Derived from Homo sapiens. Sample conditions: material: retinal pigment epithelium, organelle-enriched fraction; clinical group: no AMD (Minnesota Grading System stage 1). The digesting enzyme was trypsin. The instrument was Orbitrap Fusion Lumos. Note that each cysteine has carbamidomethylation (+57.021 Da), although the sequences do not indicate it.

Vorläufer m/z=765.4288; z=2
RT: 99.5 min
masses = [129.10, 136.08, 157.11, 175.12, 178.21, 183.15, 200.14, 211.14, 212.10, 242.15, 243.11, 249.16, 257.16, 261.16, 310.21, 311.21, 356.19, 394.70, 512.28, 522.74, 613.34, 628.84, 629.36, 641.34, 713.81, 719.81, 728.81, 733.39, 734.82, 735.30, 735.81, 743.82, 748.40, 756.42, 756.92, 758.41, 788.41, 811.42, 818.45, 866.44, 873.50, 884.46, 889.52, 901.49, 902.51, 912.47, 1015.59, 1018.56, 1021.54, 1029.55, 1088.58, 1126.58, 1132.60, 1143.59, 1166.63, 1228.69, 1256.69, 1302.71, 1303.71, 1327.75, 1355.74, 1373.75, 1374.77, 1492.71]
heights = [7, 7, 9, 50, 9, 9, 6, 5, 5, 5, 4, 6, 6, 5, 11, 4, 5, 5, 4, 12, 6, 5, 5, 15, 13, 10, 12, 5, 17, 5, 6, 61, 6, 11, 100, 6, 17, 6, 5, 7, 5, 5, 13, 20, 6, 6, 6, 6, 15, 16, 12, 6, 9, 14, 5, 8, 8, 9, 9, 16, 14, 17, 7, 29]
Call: RAGLNEFIQNLVR - 99%
Chemical formula: C67H112N22O19 | Mass error: -2.8 ppm | Bond coverage: 11 of 12 | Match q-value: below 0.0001 | Neutral mass: 1528.843 Da
Annotated peaks:
157.11	y_1-H2O
175.12	y_1
242.15	internal-IQ
243.11	internal-QN
257.16	y_2-NH3
394.70	b_7^2+
613.34	a_6
628.84	b_11^2+
641.34	b_6
756.42	precursor-H2O^2+
756.92	precursor-NH3^2+
788.41	b_7
873.50	a_8
884.46	b_8-NH3
889.52	y_7
901.49	b_8
1018.56	y_8
1029.55	b_9
1126.58	b_10-NH3
1132.60	y_9
1143.59	b_10
1228.69	y_10-NH3
1256.69	b_11
1302.71	y_11
1303.71	y_11 isotope
1327.75	a_12
1355.74	b_12
1373.75	y_12